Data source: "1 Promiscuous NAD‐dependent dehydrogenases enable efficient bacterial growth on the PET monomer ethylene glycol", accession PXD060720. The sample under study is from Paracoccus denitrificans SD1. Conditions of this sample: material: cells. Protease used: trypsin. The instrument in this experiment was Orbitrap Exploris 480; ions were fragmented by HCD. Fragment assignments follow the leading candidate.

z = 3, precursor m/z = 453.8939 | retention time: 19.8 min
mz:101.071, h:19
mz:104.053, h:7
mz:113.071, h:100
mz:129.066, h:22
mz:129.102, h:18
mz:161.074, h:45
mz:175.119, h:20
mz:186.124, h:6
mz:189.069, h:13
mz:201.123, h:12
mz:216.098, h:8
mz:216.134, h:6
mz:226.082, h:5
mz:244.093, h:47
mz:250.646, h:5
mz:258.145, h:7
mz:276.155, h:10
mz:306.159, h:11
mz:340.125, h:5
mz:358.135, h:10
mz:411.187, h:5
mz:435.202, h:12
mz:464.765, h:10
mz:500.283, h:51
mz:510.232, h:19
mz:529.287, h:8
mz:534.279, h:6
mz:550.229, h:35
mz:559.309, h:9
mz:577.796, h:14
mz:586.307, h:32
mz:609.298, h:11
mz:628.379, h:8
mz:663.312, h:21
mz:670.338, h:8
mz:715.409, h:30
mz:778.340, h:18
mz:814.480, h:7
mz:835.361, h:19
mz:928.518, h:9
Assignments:
- 104.053: imm. M
- 161.074: a2
- 175.119: y1
- 189.069: b2
- 250.646: y4++
- 340.125: internal NEN-H2O
- 358.135: internal NEN
- 464.765: y8++
- 500.283: y4
- 529.287: y9++
- 577.796: y10-NH3++
- 586.307: y10++
- 628.379: y5
- 715.409: y6
- 814.480: y7
- 928.518: y8
Suggested sequence: GMNENVSKPLDR
Confidence: high
Other possibilities: none
Modifications: none
Monoisotopic mass: 1358.6612 Da
Error: -1.0 ppm
Share of listed intensity explained: 39%
Bond coverage: 8 of 11
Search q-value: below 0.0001
Source protein: Octaprenyl diphosphate synthase (Pden_2031, A1B3M9)
Residues: 2-13
Taxon: Paracoccus denitrificans
Probable co-eluting peptide: AGDLDEMR (2+, m/z 453.70): b2 129.066, b3 244.093, y2 306.159, y3 435.202, y4 550.229, y5 663.312, y6 778.340, y7 835.361